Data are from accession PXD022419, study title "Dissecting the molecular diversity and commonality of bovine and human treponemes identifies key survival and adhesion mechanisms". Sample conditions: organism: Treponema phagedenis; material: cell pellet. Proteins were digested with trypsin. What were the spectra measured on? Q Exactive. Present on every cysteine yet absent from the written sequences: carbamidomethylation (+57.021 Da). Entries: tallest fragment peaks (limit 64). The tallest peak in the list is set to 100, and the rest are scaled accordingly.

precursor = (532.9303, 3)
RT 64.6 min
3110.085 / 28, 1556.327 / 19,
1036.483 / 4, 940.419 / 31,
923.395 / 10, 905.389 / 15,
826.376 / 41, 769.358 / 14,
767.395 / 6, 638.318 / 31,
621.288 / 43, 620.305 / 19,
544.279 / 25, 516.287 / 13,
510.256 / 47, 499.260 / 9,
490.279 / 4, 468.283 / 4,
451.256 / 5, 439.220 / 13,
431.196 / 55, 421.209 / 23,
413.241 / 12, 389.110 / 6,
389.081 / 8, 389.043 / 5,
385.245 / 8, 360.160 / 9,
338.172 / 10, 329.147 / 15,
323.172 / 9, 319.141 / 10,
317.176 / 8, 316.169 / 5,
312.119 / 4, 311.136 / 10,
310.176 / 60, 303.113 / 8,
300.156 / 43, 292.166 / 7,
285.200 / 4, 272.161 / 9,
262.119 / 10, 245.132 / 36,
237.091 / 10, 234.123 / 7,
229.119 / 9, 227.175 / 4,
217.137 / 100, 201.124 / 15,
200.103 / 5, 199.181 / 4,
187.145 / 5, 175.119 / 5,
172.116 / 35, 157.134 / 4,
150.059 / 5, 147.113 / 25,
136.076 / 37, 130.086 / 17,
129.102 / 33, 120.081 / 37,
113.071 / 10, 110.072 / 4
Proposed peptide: MIADLLNGMQAEYK (prob. 0.99)
Modifications: none; Molecular formula: C69H113N17O22S2; Monoisotopic mass: 1595.7688 Da; Precursor error: +0.2 ppm; Cleavages seen: 12 of 13; Source protein: Pyridine nucleotide-disulfide oxidoreductase (FUT82_17000, A0A0B7GSM5); Neutral mass: 1595.769 Da
Identified fragments:
mz,ion
217.137,a2
310.176,y2
431.196,b4
510.256,y4
621.288,y5-NH3
300.156,IAD internal
826.376,y7
136.076,immonium Y
245.132,b2
129.102,y1-H2O
638.318,y5
940.419,y8
544.279,b5
147.113,y1
421.209,y3-H2O
620.305,y5-H2O
130.086,y1-NH3
329.147,QAE internal
201.124,DL-CO internal
769.358,y6
516.287,a5
439.220,y3
413.241,IADL internal
311.136,QAE-H2O internal
923.395,y8-NH3
229.119,DL internal
303.113,NGM internal
292.166,y2-H2O
316.169,b3
200.103,QA internal
199.181,LL-CO internal
227.175,LL internal
1036.483,y9-NH3